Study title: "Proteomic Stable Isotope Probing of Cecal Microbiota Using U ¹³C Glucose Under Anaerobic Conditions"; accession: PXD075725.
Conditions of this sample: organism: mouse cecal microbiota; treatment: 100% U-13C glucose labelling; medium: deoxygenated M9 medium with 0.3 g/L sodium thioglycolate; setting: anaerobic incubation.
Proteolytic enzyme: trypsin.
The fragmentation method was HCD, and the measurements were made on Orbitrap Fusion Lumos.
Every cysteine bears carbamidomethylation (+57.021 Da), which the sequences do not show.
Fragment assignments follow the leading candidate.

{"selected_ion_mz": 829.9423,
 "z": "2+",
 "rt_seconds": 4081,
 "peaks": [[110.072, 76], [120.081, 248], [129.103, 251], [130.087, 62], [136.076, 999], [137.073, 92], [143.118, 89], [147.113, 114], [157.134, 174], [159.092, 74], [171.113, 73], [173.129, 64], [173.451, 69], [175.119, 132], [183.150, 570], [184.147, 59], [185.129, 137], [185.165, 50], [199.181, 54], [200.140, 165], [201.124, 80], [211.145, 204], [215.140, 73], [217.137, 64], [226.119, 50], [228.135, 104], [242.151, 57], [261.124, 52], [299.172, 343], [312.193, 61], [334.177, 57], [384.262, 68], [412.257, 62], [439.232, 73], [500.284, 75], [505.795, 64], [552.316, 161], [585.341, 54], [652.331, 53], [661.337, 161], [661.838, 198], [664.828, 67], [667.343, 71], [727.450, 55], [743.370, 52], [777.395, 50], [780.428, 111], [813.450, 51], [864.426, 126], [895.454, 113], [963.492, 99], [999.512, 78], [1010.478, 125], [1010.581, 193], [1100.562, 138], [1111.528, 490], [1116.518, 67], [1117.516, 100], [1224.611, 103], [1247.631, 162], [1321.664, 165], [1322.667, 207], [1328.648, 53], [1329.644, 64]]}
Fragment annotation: 120.081 [F immonium] | 129.103 [y1-H2O] | 130.087 [y1-NH3] | 136.076 [Y immonium] | 147.113 [y1] | 157.134 [a2] | 185.129 [b2] | 299.172 [b3] | 384.262 [a4] | 412.257 [b4] | 439.232 [internal-FYK] | 585.341 [y4] | 813.450 [y6] | 999.512 [y8] | 1100.562 [y9] | 1247.631 [y10]
Best match: ALNIFTADIDFYKK
Reliability: 99%
Calculated mass: 1657.8716 Da
Mass error: -0.9 ppm
Bonds covered: 8 of 13
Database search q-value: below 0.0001
Order taken from the database: A1-L2, A7-D8, I9-D10, F11-K13